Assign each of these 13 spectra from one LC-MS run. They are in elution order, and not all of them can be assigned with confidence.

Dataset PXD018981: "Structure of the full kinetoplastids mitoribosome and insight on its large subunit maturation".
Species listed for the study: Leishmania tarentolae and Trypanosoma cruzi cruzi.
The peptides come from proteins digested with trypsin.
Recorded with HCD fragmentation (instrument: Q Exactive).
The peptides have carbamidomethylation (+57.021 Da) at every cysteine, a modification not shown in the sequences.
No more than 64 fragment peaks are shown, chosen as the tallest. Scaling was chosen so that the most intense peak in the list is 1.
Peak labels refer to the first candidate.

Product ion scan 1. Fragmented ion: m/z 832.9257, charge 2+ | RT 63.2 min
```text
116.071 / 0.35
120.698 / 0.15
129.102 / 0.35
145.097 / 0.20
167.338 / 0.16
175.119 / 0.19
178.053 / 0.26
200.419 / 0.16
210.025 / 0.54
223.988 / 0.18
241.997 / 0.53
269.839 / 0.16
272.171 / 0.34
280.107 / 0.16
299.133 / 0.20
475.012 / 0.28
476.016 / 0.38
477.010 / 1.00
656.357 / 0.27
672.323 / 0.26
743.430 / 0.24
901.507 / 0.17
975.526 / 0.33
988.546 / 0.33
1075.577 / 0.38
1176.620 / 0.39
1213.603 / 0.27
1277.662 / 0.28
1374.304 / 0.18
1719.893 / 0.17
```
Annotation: 145.097 = a2; 175.119 = y1; 272.171 = y2; 299.133 = b4-18; 743.430 = y7; 901.507 = y9; 988.546 = y10; 1075.577 = y11; 1176.620 = y12; 1277.662 = y13
Sequence: ATGSATTSSSAAVSTLPR
Estimated probability: 0.90
Close rivals: none
Precursor error: -0.5 ppm
Neutral mass: 1663.837 Da
Cleavage: one end was not made by the enzyme
Residues the ladder does not order: A1-A5, S10-A11, A12-L16

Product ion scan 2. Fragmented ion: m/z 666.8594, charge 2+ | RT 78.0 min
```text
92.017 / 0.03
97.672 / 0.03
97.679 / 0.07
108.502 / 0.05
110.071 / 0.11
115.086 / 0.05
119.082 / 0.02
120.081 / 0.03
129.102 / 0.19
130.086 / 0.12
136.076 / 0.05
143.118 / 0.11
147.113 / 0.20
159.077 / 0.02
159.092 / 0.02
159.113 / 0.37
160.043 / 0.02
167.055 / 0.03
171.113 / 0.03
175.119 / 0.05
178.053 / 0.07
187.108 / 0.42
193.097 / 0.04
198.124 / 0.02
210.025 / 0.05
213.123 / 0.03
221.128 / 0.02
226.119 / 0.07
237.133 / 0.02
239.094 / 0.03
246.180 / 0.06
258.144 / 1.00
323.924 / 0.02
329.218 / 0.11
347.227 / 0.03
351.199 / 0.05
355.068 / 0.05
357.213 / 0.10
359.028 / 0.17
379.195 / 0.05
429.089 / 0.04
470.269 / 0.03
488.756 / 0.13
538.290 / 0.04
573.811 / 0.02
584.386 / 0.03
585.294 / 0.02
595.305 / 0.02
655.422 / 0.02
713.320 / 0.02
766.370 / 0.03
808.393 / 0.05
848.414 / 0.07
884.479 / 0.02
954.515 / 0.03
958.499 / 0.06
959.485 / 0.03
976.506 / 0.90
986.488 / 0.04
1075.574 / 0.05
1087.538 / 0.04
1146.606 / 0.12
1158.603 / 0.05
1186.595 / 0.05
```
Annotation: 129.102 = y1-18; 130.086 = y1-17; 143.118 = internal VA-28; 147.113 = y1; 159.113 = a2; 171.113 = internal VA; 187.108 = b2; 246.180 = y2; 258.144 = b3; 329.218 = y3-18; 347.227 = y3; 357.213 = b4; 488.756 = y9^2; 538.290 = y10^2; 573.811 = y11^2; 595.305 = y5; 766.370 = y7; 958.499 = y9-18; 959.485 = y9-17; 976.506 = y9; 986.488 = b10; 1075.574 = y10; 1087.538 = b11; 1146.606 = y11; 1186.595 = b12
Sequence: SVAVPLGNPETVK and a sodium ion in place of a proton (+21.982 Da), position not fixed by the fragments
Estimated probability: 0.90
Close rivals: none
Neutral mass: 1331.704 Da

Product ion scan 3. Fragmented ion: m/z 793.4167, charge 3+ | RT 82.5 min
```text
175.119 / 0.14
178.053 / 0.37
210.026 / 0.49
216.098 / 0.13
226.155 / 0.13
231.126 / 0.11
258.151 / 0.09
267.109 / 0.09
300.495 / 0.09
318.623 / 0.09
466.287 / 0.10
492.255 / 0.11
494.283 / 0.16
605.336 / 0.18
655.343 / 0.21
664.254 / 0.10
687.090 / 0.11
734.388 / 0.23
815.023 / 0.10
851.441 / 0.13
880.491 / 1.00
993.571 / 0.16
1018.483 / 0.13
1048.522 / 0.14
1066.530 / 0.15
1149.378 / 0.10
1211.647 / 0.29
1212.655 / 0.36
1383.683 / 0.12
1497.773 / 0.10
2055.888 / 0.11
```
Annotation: 216.098 = internal NT; 226.155 = internal PK; 267.109 = internal HE; 466.287 = a4; 492.255 = internal PKHE; 494.283 = b4; 655.343 = y5; 734.388 = internal PKHELE; 851.441 = b7; 880.491 = y7; 993.571 = y8; 1048.522 = b9-18; 1066.530 = b9; 1211.647 = y10; 1212.655 = y10+i; 1383.683 = b12
Sequence: RTHVLEDNTVSMIPKHELEK at M+2
Estimated probability: 0.90
Close rivals: none
Neutral mass: 2377.228 Da (M+2 peak)
Residues the ladder does not order: R1-V4, L5-D7, N8-T9, S11-M12, P14-K15, H16-K20

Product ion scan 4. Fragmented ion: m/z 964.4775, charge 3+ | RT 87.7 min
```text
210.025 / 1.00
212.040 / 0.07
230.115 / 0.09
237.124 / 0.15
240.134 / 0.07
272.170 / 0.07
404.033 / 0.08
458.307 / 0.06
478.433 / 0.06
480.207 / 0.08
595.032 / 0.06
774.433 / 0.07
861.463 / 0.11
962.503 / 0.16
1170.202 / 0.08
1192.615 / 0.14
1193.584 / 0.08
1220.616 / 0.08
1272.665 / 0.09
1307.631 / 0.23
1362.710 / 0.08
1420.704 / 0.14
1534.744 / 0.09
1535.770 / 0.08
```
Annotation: 237.124 = a2; 458.307 = y4; 480.207 = b4; 774.433 = y7; 861.463 = y8; 962.503 = y9; 1192.615 = y11; 1307.631 = y12; 1420.704 = y13; 1534.744 = y14
Sequence: YTNTQKPIICHNLDTETSGCVVLAR at M+1
Estimated probability: 0.85
Close rivals: none
Neutral mass: 2890.411 Da (M+1 peak)
Residues the ladder does not order: Y1-T4, Q5-H11, T15-E16, G19-V21, V22-R25

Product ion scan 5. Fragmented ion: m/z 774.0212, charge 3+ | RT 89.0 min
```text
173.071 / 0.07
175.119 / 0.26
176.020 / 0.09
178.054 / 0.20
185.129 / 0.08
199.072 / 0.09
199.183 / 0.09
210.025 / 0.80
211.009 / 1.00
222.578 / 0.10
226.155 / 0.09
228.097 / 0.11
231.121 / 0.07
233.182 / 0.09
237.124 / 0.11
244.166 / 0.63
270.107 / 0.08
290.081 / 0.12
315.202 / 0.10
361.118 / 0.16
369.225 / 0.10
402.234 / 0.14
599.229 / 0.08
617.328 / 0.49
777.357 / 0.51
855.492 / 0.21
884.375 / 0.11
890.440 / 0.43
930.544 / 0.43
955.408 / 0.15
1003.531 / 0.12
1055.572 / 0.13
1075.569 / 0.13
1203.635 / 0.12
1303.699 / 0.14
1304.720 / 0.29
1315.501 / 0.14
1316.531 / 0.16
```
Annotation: 226.155 = y2-18; 228.097 = b3-18; 244.166 = y2; 315.202 = y3; 361.118 = internal EAC; 402.234 = y4; 617.328 = y7; 777.357 = y8; 884.375 = b9; 890.440 = y9; 955.408 = b10; 1003.531 = y10
Sequence: ASSSEHVGEACEALLCGASSAPK at M+2
Estimated probability: 0.90
Close rivals: none
Neutral mass: 2319.042 Da (M+2 peak)
Residues the ladder does not order: A1-E9, C11-A13, G17-S19, P22-K23

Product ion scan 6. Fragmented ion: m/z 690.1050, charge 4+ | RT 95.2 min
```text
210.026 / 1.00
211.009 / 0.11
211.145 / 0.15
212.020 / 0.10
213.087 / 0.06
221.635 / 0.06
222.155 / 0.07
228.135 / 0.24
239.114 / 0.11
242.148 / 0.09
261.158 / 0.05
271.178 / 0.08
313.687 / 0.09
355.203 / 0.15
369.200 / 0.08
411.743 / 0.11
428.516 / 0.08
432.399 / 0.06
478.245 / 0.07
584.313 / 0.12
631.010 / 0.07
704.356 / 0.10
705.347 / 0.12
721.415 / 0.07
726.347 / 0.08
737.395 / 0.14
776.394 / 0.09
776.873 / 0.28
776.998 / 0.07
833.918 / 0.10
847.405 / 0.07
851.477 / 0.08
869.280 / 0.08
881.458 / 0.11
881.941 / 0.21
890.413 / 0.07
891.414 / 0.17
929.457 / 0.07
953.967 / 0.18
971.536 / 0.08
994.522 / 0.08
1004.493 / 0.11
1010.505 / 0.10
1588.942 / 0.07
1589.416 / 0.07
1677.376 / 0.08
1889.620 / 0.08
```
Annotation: 239.114 = b2; 369.200 = b6^2; 478.245 = b4-18; 721.415 = y6-17; 726.347 = y11^2; 737.395 = b6; 776.873 = y12^2; 881.941 = y14^2; 953.967 = y16^2; 994.522 = b9; 1010.505 = y17^2
Sequence: HTKEQIIGSPITCNFEYNPRPVR at M+1
Estimated probability: 0.90
Close rivals: none
Neutral mass: 2756.391 Da (M+1 peak)
Residues the ladder does not order: H1-T2, K3-I6, G8-S9, P10-I11, C13-R23

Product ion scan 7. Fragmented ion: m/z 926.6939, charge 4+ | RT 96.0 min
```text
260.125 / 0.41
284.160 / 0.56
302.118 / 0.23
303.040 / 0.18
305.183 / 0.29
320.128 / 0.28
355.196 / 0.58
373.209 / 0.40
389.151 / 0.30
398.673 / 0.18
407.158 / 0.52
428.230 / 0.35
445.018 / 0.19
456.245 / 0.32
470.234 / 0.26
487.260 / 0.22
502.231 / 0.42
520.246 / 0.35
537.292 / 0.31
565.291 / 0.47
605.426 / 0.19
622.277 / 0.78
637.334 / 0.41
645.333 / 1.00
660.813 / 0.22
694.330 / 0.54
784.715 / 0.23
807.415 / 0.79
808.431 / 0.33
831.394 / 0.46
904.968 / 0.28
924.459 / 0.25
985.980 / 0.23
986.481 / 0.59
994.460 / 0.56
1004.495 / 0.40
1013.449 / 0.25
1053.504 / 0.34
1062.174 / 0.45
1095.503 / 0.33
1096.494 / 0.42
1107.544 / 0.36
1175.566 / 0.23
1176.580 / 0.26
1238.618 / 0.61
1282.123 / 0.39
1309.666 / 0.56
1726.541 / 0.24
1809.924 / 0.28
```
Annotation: 260.125 = internal STA; 284.160 = b3-18; 302.118 = internal M[Oxidation]PG; 305.183 = y3; 320.128 = internal TAM[Oxidation]; 355.196 = b4-18; 373.209 = b4; 407.158 = internal STAM[Oxidation]; 456.245 = b5-64; 502.231 = b5-18; 520.246 = b5; 622.277 = internal PGAMHQ; 637.334 = y6; 904.968 = y17^2; 924.459 = y8; 1004.495 = y20^2; 1013.449 = b10; 1053.504 = y9; 1062.174 = y32^3; 1238.618 = y11; 1282.123 = y26^2; 1309.666 = y12
Sequence: ISTAM[Oxidation]PGAMHQPGESGQAAGPSTTIAGKETWGQFSAK
Estimated probability: 0.65
Close rivals: ISTAMPGAM[Oxidation]HQPGESGQAAGPSTTIAGKETWGQFSAK [0.25]
The site of the modification is ambiguous.
Neutral mass: 3702.746 Da

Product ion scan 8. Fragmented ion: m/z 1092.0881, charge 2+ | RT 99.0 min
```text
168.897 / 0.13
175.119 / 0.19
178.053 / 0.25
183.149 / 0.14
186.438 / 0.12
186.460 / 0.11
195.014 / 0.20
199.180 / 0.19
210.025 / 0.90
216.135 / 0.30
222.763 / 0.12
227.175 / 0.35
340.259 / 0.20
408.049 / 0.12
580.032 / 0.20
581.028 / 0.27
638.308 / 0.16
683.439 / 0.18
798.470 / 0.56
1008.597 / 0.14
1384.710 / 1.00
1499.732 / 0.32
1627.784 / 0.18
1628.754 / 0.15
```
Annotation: 175.119 = y1; 199.180 = a2; 216.135 = internal SK; 227.175 = b2; 340.259 = b3; 683.439 = b6; 798.470 = b7; 1384.710 = y11; 1499.732 = y12; 1627.784 = y13
Sequence: LILSKQDPNKFFITCTTR at M+1
Estimated probability: 0.90
Close rivals: none
Neutral mass: 2182.162 Da (M+1 peak)
Residues the ladder does not order: S4-K5, P8-T17

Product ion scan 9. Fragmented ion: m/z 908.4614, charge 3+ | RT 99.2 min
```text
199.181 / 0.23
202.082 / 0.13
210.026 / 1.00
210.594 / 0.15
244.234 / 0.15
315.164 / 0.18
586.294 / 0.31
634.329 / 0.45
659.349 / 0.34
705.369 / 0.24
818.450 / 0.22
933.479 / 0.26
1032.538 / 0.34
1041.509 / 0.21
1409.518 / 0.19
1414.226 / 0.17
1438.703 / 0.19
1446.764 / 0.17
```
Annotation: 199.181 = a2; 634.329 = y5; 705.369 = y6; 818.450 = y7; 933.479 = y8; 1032.538 = y9; 1438.703 = y13
Sequence: ILGSHGAGLVNHQSM[Oxidation]ATVDIAPNFTR at M+1
Estimated probability: 0.50
Close rivals: ILGSHGAGLVN[Deamidated]HQSM[Oxidation]ATVDIAPNFTR [0.05]
Either deamidation, or the instrument picked a heavier isotope.
Neutral mass: 2722.362 Da (M+1 peak)

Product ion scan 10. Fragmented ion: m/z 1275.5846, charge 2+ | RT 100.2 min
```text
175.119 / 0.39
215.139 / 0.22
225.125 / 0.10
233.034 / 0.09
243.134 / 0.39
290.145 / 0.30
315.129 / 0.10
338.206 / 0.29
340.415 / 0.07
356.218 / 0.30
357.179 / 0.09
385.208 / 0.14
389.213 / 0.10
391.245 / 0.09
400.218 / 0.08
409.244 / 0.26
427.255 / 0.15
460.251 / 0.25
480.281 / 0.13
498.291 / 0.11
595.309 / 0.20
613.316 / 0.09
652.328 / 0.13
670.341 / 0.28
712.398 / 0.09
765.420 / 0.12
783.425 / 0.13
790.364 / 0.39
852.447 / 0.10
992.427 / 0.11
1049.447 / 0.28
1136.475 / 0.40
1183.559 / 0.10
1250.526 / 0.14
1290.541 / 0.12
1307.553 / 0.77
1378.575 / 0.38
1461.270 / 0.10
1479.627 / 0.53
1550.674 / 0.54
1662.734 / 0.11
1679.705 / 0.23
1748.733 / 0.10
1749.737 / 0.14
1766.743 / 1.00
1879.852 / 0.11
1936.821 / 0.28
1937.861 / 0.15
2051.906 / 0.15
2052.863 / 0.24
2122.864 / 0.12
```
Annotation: 175.119 = y1; 215.139 = a2; 225.125 = b2-18; 243.134 = b2; 290.145 = y2; 315.129 = internal NEA; 338.206 = b3-18; 356.218 = b3; 357.179 = internal ADGI; 389.213 = y3; 409.244 = b4-18; 427.255 = b4; 460.251 = y4; 480.281 = b5-18; 498.291 = b5; 595.309 = b6-18; 613.316 = b6; 652.328 = b7-18; 670.341 = b7; 765.420 = b8-18; 783.425 = b8; 790.364 = y7; 852.447 = b9-18; 992.427 = y9; 1049.447 = y10; 1136.475 = y11; 1250.526 = y12; 1307.553 = y13; 1378.575 = y14; 1479.627 = y15; 1550.674 = y16; 1679.705 = y17; 1748.733 = y18-18; 1749.737 = y18-17; 1766.743 = y18
Sequence: ELLAADGISEATAGNSGSDSNEAVDR at M+1
Estimated probability: 0.99
Close rivals: none
Neutral mass: 2549.155 Da (M+1 peak)
Residues the ladder does not order: E1-L2, S18-D19, S20-E22

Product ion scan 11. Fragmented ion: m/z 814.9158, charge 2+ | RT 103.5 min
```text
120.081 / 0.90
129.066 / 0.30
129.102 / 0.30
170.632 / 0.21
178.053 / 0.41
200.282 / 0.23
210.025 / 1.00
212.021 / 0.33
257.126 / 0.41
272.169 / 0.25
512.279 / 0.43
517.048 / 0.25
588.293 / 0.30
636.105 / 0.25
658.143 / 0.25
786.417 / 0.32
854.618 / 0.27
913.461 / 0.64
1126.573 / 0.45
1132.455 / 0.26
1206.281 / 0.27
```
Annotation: 120.081 = immonium F; 129.066 = b2; 257.126 = b3; 272.169 = y2; 588.293 = y5; 913.461 = y8; 1126.573 = y10
Sequence: AGQFVNVVPEGMQPR
Estimated probability: 0.90
Close rivals: none
Precursor error: +1.8 ppm
Neutral mass: 1627.817 Da
Cleavage: one end was not made by the enzyme
Residues the ladder does not order: A1-G2, F4-V5, N6-V7, V8-E10, G11-Q13, P14-R15

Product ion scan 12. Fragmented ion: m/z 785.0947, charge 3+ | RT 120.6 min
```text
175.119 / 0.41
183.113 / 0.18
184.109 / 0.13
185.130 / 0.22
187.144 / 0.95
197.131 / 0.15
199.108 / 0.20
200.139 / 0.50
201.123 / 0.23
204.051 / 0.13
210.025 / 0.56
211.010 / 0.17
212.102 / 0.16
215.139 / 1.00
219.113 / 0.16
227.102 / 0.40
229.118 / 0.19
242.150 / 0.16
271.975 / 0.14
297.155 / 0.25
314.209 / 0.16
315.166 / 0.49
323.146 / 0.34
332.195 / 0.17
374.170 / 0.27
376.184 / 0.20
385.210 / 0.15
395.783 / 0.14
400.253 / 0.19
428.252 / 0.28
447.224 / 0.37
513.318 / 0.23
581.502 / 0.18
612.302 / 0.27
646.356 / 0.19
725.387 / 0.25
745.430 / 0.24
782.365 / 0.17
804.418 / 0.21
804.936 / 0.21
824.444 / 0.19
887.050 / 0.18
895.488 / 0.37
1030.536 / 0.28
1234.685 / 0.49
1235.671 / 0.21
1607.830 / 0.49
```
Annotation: 175.119 = y1; 183.113 = b2-17; 200.139 = b2; 297.155 = b3-18; 315.166 = b3; 332.195 = internal IFA; 374.170 = internal PEF; 376.184 = internal DIF; 400.253 = a4; 428.252 = b4; 447.224 = internal DIFA; 612.302 = y4; 646.356 = b6; 725.387 = y5; 745.430 = b7; 804.418 = y13^2; 824.444 = y6; 895.488 = y7; 1234.685 = y10; 1607.830 = y13
Sequence: AKDIFAVPEFPNKAVLHNWR at M+1
Estimated probability: 0.99
Close rivals: none
Neutral mass: 2352.262 Da (M+1 peak)
Residues the ladder does not order: A1-K2, F5-A6, P8-F10, P11-K13, H17-W19

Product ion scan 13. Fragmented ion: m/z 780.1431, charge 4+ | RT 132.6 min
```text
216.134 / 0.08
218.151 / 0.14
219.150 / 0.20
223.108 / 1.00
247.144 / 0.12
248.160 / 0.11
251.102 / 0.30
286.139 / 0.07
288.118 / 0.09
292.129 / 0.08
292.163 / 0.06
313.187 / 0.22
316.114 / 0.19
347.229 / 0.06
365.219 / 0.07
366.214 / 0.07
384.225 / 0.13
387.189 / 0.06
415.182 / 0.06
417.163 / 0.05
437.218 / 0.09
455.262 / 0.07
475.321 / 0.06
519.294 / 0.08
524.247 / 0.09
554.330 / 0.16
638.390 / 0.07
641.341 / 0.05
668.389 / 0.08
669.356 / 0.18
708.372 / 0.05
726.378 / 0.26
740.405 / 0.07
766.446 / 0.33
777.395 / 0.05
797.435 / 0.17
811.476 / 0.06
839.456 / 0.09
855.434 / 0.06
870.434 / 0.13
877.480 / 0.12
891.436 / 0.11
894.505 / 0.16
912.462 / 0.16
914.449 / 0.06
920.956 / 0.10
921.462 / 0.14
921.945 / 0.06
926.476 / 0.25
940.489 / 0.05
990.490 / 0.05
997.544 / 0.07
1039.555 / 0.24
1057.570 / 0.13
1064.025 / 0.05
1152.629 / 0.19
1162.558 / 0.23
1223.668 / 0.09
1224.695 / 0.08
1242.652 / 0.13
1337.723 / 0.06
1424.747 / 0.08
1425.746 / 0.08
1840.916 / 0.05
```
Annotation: 216.134 = internal SK; 218.151 = y2; 223.108 = a2; 251.102 = b2; 286.139 = internal AVD; 288.118 = internal TGE; 313.187 = internal PSK; 316.114 = internal GEE; 365.219 = y3; 384.225 = internal PSKA; 387.189 = internal DGIT; 417.163 = internal TGEE; 437.218 = b8-18^2; 455.262 = internal PSKAA; 554.330 = internal PSKAAV; 668.389 = y5; 669.356 = y11^2; 777.395 = y13^2; 797.435 = y6; 870.434 = y15^2; 891.436 = b8; 912.462 = y16-17^2; 920.956 = y16^2; 921.462 = y16^2+i; 926.476 = y7; 990.490 = b9; 1039.555 = y8; 1152.629 = y9; 1162.558 = b11; 1223.668 = y10; 1337.723 = y11; 1424.747 = y12; 1425.746 = y12+i; 1840.916 = y16
Sequence: SYWPSKAAVDGITGEESNALLEERFFAK at M+2
Estimated probability: 0.99
Close rivals: none
Neutral mass: 3116.543 Da (M+2 peak)
Residues the ladder does not order: S1-Y2, W3-A8, D10-G11, G14-E15, R24-F25, A27-K28